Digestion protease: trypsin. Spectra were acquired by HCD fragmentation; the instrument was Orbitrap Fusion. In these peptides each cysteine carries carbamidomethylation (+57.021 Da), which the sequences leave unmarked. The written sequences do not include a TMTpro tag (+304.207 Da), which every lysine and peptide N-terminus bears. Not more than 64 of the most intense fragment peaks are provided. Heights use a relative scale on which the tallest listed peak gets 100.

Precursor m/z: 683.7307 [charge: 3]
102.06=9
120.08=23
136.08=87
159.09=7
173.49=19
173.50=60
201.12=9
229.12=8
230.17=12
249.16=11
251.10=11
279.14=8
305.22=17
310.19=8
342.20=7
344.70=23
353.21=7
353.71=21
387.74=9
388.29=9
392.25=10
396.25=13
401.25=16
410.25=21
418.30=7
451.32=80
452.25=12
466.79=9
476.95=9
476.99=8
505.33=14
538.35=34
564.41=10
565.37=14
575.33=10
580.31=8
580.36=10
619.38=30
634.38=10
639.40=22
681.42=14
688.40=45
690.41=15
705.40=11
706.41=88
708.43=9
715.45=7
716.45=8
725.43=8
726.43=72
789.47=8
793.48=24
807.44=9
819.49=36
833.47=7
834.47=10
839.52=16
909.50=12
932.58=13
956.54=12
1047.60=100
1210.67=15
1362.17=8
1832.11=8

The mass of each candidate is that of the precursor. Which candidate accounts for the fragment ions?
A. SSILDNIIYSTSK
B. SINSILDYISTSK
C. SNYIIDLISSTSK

Choose B, SINSILDYISTSK. Tally of matched b and y ions: 6 for A, 13 for B and 6 for C.

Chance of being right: 0.99
Assignments: Y immonium (136.08), internal-SI (201.12), internal-LD (229.12), cleaved tag (305.22), internal-ILD (342.20), b1 (392.25), y1 (451.32), b2 (505.33), y2 (538.35), b3 (619.38), y3 (639.40), b4-H2O (688.40), b4 (706.41), y4-H2O (708.43), y4 (726.43), b5 (819.49), y5 (839.52), b6 (932.58), b7 (1047.60), b8 (1210.67)